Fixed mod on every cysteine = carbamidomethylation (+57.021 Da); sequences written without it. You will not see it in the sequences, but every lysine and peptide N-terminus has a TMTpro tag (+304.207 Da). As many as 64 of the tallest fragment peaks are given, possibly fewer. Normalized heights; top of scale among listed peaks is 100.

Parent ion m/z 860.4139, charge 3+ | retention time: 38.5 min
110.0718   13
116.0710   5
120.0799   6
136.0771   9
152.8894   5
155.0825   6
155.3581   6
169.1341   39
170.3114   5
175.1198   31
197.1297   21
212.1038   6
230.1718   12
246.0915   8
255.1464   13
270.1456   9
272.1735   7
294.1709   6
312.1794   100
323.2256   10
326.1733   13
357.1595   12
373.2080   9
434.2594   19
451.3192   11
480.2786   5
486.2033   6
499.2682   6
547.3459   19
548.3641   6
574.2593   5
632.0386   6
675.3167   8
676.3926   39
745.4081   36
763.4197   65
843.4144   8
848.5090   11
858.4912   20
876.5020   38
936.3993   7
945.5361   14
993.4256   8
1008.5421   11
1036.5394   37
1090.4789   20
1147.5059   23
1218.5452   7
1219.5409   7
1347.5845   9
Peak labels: 175.1198 [y1 +R], 312.1794 [y2 +H], 675.3167 [y5 +TFD], 936.3993 [y7 +TC], 993.4256 [y8 +G], 1090.4789 [y9 +P], 1147.5059 [y10 +G], 574.2593 [y10++], 1218.5452 [y11 +A], 1347.5845 [y12 +E], 434.2594 [b1 +E], 547.3459 [b2 +L], 676.3926 [b3 +E], 763.4197 [b4 +S], 876.5020 [b5 +L], 1036.5394 [b6 +C], 294.1709 [y2-H2O], 745.4081 [b4-H2O], 858.4912 [b5-H2O], 848.5090 [a5], 1008.5421 [a6], 155.0825 [int(GP)], 169.1341 [int(PV-CO)], 197.1297 [int(PV)], 212.1038 [int(GPG)], 326.1733 [int(PVE)], 357.1595 [int(CPV)], 486.2033 [int(CPVE)], 110.0718 [imm H], 120.0799 [imm F], 1219.5409 [y11 isotope]
Top hit: ELESLCPVEAGPGTCTFDHR (very high, 99%)
Modifications: only the fixed ones
Formula: C103[13C]7H172N28[15N]2O37S2
Organism: Mus musculus
Measured neutral mass: 2578.220 Da
Stretches of unproven order: P7-V8, T14-C15, T16-D18

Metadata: Taxon: Mus musculus. Conditions of this sample: material: medial prefrontal cortex. The digest was prepared with trypsin. The mass spectrometer was Orbitrap Fusion Lumos.